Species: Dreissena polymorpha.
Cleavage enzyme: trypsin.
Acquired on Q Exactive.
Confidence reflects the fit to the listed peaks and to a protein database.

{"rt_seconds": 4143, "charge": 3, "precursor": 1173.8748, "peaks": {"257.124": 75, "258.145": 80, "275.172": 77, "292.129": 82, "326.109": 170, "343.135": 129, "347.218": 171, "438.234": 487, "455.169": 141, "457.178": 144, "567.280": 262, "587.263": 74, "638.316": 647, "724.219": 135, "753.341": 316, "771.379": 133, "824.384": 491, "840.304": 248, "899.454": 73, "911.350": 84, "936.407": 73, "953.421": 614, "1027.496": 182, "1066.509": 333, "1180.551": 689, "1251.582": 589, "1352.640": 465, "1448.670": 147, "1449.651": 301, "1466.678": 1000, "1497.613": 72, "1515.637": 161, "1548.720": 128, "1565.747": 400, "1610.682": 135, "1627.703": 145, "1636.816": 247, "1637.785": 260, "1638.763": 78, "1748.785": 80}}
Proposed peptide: NNNNGEDVALDKDDIQQAVNTANLEADAEYQK, probability 99%
Modifications: none; Chemical formula: C144H227N43O60; Precursor mass error: -0.2 ppm; Share of listed intensity explained: 83%; Bond coverage: 16 of 31; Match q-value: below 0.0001; Measured neutral mass: 3518.603 Da; Order not fixed by the main ion series: G5-I15, Q16-A18, Q31-K32
Fragment matches: 257.124: QQ internal; 258.145: y(2)-NH3; 275.172: y(2); 292.129: YQ internal; 326.109: b(3)-NH3; 343.135: b(3); 438.234: y(3); 457.178: b(4); 567.280: y(4); 638.316: y(5); 753.341: y(6); 824.384: y(7); 840.304: b(8)-NH3; 911.350: b(9)-NH3; 936.407: y(8)-NH3; 953.421: y(8); 1066.509: y(9); 1180.551: y(10); 1251.582: y(11); 1352.640: y(12); 1448.670: y(13)-H2O; 1449.651: y(13)-NH3; 1466.678: y(13); 1497.613: b(14)-NH3; 1548.720: y(14)-NH3; 1565.747: y(14); 1610.682: b(15)-NH3; 1627.703: b(15)